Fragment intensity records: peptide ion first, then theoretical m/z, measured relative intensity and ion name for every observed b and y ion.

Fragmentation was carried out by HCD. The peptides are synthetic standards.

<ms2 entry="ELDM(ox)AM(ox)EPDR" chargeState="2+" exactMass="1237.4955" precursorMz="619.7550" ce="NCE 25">
<mz>175.119 243.134 387.199 441.178 498.692 505.196 516.241 555.234 663.277 734.314 881.349 996.376</mz>
<y>30 20 100 29 58 8 69 16 51 79 23 54</y>
<assignment>"y1" "b2" "y3" "y7++" "y8++" "b4" "y4" "y9++" "y5" "y6" "y7" "y8"</assignment>
</ms2>

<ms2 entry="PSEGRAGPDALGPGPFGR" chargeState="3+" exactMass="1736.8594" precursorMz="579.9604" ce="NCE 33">
<mz>175.119 185.092 232.140 238.634 267.145 315.672 344.182 379.209 434.201 469.720 476.262 526.262 527.257 533.283 554.773 570.793 598.294 603.299 630.336 655.316 684.363 687.357 712.873 777.395 800.441 820.911 867.396 871.478 938.433 1051.517 1108.538</mz>
<y>15 15 4 13 5 61 24 4 48 52 28 7 6 50 9 8 3 3 79 5 4 97 18 30 11 100 26 13 38 18 17</y>
<assignment>"y1" "b2" "y2" "y4++" "y5++" "y6++" "y7++" "y3" "b9++" "b10++" "y4" "b11++" "b5" "y5" "b12++" "y12++" "b6" "b13++" "y6" "b7" "y14++" "y7" "y15++" "y16++" "y8" "y17++" "b9" "y9" "b10" "b11" "b12"</assignment>
</ms2>

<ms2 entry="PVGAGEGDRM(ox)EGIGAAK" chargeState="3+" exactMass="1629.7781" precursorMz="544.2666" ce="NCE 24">
<mz>147.113 197.128 218.150 254.150 325.187 474.750 511.251 532.264 560.774 625.296 643.296 653.806 671.806 689.325 707.325 717.836 742.844 767.370</mz>
<y>4 18 1 3 3 2 2 1 3 2 3 9 1 6 3 100 2 22</y>
<assignment>"y1" "b2" "y2" "b3" "b4" "y9++" "b6" "y10++" "y11++" "y12++" "b13++" "y13++" "b14++" "y14++" "b15++" "y15++" "b16++" "y16++"</assignment>
</ms2>

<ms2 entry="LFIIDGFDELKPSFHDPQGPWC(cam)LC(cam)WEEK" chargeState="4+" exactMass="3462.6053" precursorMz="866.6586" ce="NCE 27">
<mz>147.113 261.160 276.155 374.244 405.198 487.328 591.277 654.281 682.792 795.347 852.861 864.392 954.760 993.102 1024.423 1030.797 1063.493 1068.492 1086.967 1117.514 1151.014 1307.555 1364.576 1589.688</mz>
<y>6 100 6 25 4 2 5 3 4 27 3 9 8 22 4 31 4 36 11 6 4 5 6 8</y>
<assignment>"y1" "b2" "y2" "b3" "y3" "b4" "y4" "y9++" "y10++" "y12++" "y13++" "y6" "y23+++" "y24+++" "y7" "y25+++" "b26+++" "y26+++" "y17++" "y27+++" "y18++" "y9" "y10" "y12"</assignment>
</ms2>

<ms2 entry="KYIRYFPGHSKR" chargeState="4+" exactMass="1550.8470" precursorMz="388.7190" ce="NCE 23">
<mz>175.119 195.627 227.798 264.156 281.179 292.667 303.214 341.193 362.711 383.209 388.210 390.246 414.727 417.221 420.904 436.245 459.919 475.258 496.259 513.282 527.305 574.310 581.811 584.326 625.327 681.379</mz>
<y>4 4 1 6 1 1 2 8 1 3 5 17 1 1 20 2 1 100 1 4 1 1 1 1 1 1</y>
<assignment>"y1" "y3++" "y6+++" "y4++" "b4++" "y5++" "y2" "y6++" "b5++" "y9+++" "b9+++" "y3" "y7++" "b10+++" "y10+++" "b6++" "b11+++" "y11+++" "y8++" "b8++" "y4" "y9++" "b9++" "y5" "b10++" "y6"</assignment>
</ms2>

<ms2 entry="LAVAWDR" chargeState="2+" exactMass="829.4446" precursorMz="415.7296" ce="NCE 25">
<mz>175.119 185.128 274.135 284.197 290.146 323.669 355.234 359.188 476.225 547.262 646.331 717.368</mz>
<y>8 49 1 10 3 9 2 1 32 70 100 39</y>
<assignment>"y1" "b2" "y4++" "b3" "y2" "y5++" "b4" "y6++" "y3" "y4" "y5" "y6"</assignment>
</ms2>

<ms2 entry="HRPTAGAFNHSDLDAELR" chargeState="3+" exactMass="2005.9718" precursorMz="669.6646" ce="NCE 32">
<mz>175.119 288.203 294.167 310.667 346.185 417.246 419.720 476.741 488.283 492.268 528.259 545.271 563.305 585.281 588.786 603.310 620.326 646.300 658.815 691.363 694.334 702.842 716.394 722.844 758.363 760.355 795.874 808.887 831.421 838.432 857.413 860.395 918.453 935.464 952.475 1055.512 1169.555 1515.719</mz>
<y>28 69 37 3 15 3 11 22 50 2 32 21 3 7 16 18 5 26 2 27 4 7 35 3 3 23 11 3 50 26 22 19 100 5 71 23 8 2</y>
<assignment>"y1" "y2" "b2" "b6++" "b7++" "y3" "b8++" "b9++" "y4" "b4" "y9++" "b10++" "b5" "y10++" "b11++" "y5" "b6" "b12++" "y11++" "b7" "y12++" "b13++" "y6" "y13++" "y14++" "b14++" "b15++" "y15++" "y7" "b8" "y16++" "b16++" "y8" "y17++" "b9" "y9" "y10" "y14"</assignment>
</ms2>

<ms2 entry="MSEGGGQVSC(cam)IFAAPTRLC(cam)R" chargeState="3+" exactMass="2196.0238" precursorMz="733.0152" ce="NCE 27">
<mz>175.119 219.080 348.122 401.721 405.144 437.240 462.165 472.758 519.187 546.293 602.835 647.245 682.850 726.366 746.314 775.900 802.435 839.929 868.440 873.472 896.951 925.462 989.983 1033.499 1091.578</mz>
<y>1 15 4 3 3 4 1 3 1 7 4 3 10 71 2 49 1 16 26 1 37 100 47 41 1</y>
<assignment>"y1" "b2" "b3" "y6++" "b4" "y7++" "b5" "y8++" "b6" "y9++" "y10++" "b7" "y11++" "y12++" "b8" "y13++" "y6" "y14++" "y15++" "y7" "y16++" "y17++" "y18++" "y19++" "y9"</assignment>
</ms2>